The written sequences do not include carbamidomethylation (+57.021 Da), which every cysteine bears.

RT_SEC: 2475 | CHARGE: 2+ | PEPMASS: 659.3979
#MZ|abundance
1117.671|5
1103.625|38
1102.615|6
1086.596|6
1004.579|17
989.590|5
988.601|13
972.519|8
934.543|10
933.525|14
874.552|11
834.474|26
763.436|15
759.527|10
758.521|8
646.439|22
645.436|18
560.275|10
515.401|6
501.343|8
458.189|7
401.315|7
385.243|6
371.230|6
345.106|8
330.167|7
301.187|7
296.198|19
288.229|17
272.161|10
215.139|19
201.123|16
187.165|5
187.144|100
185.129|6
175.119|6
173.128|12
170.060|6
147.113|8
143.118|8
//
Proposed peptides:
* ISLAVAFDGALLK (0.99)
PTMs: none | Bond coverage: 7 of 12 | Observed mass: 1316.781 Da | Order taken from the database: I1-S2, F7-D8, G9-L12
Annotation:
m/z 147.113: y1
m/z 501.343: y5
m/z 763.436: y7
m/z 834.474: y8
m/z 1004.579: y10
m/z 1117.671: y11
m/z 201.123: b2
m/z 385.243: b4
m/z 296.198: b3-H2O
m/z 173.128: a2
m/z 272.161: internal SLA
m/z 371.230: internal SLAV

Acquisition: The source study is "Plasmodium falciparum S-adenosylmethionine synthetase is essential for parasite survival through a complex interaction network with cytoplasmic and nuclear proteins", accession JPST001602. For digestion, trypsin was used. The method of fragmentation was HCD.